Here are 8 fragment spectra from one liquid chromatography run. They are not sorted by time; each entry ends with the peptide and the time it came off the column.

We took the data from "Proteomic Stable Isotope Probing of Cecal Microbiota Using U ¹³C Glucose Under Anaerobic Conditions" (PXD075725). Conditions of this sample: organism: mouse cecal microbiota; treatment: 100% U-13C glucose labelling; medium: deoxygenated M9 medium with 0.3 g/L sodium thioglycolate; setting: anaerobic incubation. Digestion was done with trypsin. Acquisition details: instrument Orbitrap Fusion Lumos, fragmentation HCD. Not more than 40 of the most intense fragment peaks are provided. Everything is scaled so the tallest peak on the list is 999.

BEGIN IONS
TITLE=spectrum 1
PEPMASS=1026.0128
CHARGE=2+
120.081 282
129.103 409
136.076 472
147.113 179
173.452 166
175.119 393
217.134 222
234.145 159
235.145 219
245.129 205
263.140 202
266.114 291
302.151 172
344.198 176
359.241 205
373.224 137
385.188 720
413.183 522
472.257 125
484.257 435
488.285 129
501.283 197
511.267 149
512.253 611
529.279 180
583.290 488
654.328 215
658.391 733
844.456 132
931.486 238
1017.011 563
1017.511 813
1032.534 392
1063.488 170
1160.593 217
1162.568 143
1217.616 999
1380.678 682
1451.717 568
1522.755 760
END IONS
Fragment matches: imm F = 120.081, imm Y = 136.076, y1 = 175.119, internal PF-CO = 217.134, internal PF = 245.129, b3-NH3 = 266.114, internal GPF = 302.151, internal PFV = 344.198, y3 = 359.241, b4-NH3 = 413.183, y4 = 488.285, a5 = 501.283, b5-H2O = 511.267, b5-NH3 = 512.253, b5 = 529.279, b6-NH3 = 583.290, b7-NH3 = 654.328, y6 = 658.391, y8 = 844.456, y9 = 931.486, precursor-H2O(2+) = 1017.011, precursor-NH3(2+) = 1017.511, y10 = 1032.534, y11 = 1160.593, y12 = 1217.616, y13 = 1380.678, y14 = 1451.717, y15 = 1522.755
Top hit: QGPFVAAYGQTSADGIEAIR 99%
Recorded at 56.0 min

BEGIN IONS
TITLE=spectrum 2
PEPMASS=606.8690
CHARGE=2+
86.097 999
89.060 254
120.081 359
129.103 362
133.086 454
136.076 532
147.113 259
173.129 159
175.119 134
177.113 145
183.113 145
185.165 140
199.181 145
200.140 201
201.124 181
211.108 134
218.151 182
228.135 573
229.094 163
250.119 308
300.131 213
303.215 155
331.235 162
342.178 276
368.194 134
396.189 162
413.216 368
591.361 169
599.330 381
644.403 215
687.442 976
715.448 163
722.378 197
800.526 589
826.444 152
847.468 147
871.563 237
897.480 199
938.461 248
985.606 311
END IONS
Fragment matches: imm L/I = 86.097, y1-H2O = 129.103, y1 = 147.113, a2 = 200.140, y2-NH3 = 201.124, b2-NH3 = 211.108, y2 = 218.151, b2 = 228.135, internal NN = 229.094, internal NNA = 300.131, y3 = 331.235, b3 = 342.178, b4-NH3 = 396.189, b4 = 413.216, y7 = 687.442, y8 = 800.526, y9 = 871.563, y10 = 985.606
Top hit: INNAIGSVLLAK 99%
Recorded at 46.3 min

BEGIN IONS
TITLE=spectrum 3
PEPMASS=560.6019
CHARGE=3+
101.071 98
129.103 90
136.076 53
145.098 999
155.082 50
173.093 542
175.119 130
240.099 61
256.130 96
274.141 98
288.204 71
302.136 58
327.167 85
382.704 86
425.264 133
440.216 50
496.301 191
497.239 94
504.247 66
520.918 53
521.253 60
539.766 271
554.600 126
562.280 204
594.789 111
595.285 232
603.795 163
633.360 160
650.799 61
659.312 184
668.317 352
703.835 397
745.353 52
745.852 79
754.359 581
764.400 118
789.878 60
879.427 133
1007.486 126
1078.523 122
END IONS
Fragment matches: imm Q = 101.071, a2 = 145.098, b2-H2O = 155.082, b2 = 173.093, y1 = 175.119, b3-H2O = 256.130, b3 = 274.141, y2 = 288.204, internal TAE = 302.136, b4-H2O = 327.167, y6(2+) = 382.704, y3 = 425.264, y7(2+) = 440.216, y4 = 496.301, y8(2+) = 504.247, y9(2+) = 539.766, precursor-H2O(3+) = 554.600, y10-H2O(2+) = 594.789, y10-NH3(2+) = 595.285, y10(2+) = 603.795, y5 = 633.360, y11-H2O(2+) = 659.312, y11(2+) = 668.317, y12(2+) = 703.835, y13-H2O(2+) = 745.353, y13-NH3(2+) = 745.852, y13(2+) = 754.359, y6 = 764.400, y14(2+) = 789.878, y7 = 879.427, y8 = 1007.486, y9 = 1078.523
Top hit: TATAEQAQDMHAHIR 99%
Recorded at 10.9 min

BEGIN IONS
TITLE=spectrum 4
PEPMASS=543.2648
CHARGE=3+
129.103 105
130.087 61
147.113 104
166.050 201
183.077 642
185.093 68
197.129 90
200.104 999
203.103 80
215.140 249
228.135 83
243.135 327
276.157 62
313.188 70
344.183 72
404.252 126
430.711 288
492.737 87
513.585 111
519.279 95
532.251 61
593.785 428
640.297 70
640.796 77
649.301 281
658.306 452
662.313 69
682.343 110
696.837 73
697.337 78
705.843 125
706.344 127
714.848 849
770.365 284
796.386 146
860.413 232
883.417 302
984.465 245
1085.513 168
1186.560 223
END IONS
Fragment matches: y1-H2O = 129.103, y1-NH3 = 130.087, y1 = 147.113, b2-NH3 = 183.077, internal TT-H2O = 185.093, b2 = 200.104, internal TT = 203.103, internal IE-CO = 215.140, internal IE = 243.135, y2 = 276.157, b3 = 313.188, internal IET = 344.183, y3 = 404.252, y8(2+) = 492.737, y4 = 519.279, y10(2+) = 593.785, y11-H2O(2+) = 649.301, y11(2+) = 658.306, y5 = 682.343, y12-H2O(2+) = 705.843, y12-H2O(2+) isotope = 706.344, y12(2+) = 714.848, y13-NH3(2+) = 770.365, y6 = 796.386, y7 = 883.417, y8 = 984.465, y9 = 1085.513, y10 = 1186.560
Top hit: AQIETTTSNYDKEK 99%
Recorded at 11.3 min

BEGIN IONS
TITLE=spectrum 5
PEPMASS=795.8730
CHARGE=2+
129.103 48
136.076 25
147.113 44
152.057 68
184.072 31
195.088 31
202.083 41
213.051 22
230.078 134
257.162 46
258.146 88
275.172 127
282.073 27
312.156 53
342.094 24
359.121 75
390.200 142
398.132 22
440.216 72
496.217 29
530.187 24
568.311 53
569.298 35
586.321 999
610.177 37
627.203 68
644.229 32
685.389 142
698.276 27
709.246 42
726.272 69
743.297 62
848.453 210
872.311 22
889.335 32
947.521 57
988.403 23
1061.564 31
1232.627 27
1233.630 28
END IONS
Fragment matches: y1-H2O = 129.103, imm Y = 136.076, y1 = 147.113, a2 = 202.083, b2-NH3 = 213.051, b2 = 230.078, y2-H2O = 257.162, y2-NH3 = 258.146, y2 = 275.172, internal PVD = 312.156, b3-NH3 = 342.094, b3 = 359.121, y3 = 390.200, b4-H2O = 398.132, internal PVDQ = 440.216, b5 = 530.187, y5-H2O = 568.311, y5-NH3 = 569.298, y5 = 586.321, b6-NH3 = 627.203, b6 = 644.229, y6 = 685.389, b7-NH3 = 726.272, b7 = 743.297, y7 = 848.453, b8-NH3 = 889.335, y8 = 947.521, b9-NH3 = 988.403, y9 = 1061.564, y11 = 1232.627, y11 isotope = 1233.630
Top hit: NDEGNNVYVPVDQK 99%
Recorded at 21.7 min

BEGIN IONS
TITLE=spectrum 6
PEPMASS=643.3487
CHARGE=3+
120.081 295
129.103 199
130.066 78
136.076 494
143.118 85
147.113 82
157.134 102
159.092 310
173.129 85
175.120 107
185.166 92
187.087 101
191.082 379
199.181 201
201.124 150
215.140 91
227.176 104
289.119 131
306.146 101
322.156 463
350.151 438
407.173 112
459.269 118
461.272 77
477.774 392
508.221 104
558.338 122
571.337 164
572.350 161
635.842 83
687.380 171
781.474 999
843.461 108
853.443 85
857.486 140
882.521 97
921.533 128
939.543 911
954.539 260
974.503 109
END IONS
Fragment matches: imm F = 120.081, y1 = 175.120, a2 = 199.181, b2 = 227.176, y4 = 459.269, y9(2+) = 477.774, y5 = 558.338, y6 = 687.380, b7 = 843.461, y8 = 857.486, y9 = 954.539, b8 = 974.503
Top hit: LIKDFPEMPGLEVLNGR 99%
Recorded at 71.5 min

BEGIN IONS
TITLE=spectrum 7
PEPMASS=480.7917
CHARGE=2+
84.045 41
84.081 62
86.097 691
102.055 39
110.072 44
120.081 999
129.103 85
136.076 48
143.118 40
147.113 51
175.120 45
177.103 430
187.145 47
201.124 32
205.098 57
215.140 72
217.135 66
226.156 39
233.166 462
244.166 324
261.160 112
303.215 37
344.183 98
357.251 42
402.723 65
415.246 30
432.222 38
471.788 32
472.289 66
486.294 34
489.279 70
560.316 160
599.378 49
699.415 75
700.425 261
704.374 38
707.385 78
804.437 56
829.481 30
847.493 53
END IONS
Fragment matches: imm E-H2O = 84.045, imm K-NH3 = 84.081, imm L/I = 86.097, imm E = 102.055, imm F = 120.081, y1-H2O = 129.103, y1 = 147.113, internal TL-CO = 187.145, internal TL = 215.140, y2-H2O = 226.156, a2 = 233.166, y2 = 244.166, b2 = 261.160, internal TLE = 344.183, y3 = 357.251, y7-H2O(2+) = 415.246, precursor-H2O(2+) = 471.788, y4 = 486.294, y5 = 599.378, b6-H2O = 699.415, y6 = 700.425, y7-H2O = 829.481, y7 = 847.493
Top hit: LFTLEIPK 99%
Likely interfering peptide: GFAGELGHVTFPFAADRK, charge 4, m/z 480.75; its peaks: b2 = 205.098, y2 = 303.215, y4 = 489.279, y5 = 560.316, y6 = 707.385, y7 = 804.437
Recorded at 56.2 min

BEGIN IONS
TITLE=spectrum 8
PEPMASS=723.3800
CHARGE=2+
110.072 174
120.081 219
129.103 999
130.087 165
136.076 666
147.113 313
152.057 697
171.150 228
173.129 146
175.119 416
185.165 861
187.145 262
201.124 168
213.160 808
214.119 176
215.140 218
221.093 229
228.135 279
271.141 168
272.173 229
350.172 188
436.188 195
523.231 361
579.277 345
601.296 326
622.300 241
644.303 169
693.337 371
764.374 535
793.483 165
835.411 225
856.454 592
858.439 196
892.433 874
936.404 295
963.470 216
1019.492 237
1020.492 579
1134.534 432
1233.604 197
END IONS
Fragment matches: y1 = 175.119, a2 = 185.165, b2 = 213.160, internal VN = 214.119, internal VNG = 271.141, y4 = 523.231, y5 = 622.300, y6 = 693.337, y7 = 764.374, y8 = 835.411, y9 = 892.433, y10 = 963.470, y11 = 1020.492, y12 = 1134.534, y13 = 1233.604
Top hit: LVVNGAGAAAVSC[Carbamidomethyl]TR 99%
Recorded at 22.9 min